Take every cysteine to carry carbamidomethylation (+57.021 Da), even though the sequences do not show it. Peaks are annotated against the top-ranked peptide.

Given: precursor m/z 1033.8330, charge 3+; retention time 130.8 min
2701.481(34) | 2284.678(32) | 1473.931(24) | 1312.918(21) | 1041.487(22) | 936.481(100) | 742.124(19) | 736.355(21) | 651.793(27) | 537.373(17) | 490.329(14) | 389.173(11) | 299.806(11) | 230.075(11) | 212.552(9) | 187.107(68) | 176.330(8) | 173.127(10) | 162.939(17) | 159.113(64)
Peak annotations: 159.113 is a2, 187.107 is b2, 230.075 is internal ND, 736.355 is y6, 936.481 is y8
First choice: SVVSSDFIGDTHSSIFDAGAGISLNDNFVK
Confidence: 0.60
Lower-ranked matches: another sequence or form (0.40)
Precursor neutral mass: 3098.477 Da

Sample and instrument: The sample: organism: Carassius carassius. enzyme=trypsin. For these measurements the instrument was Q Exactive.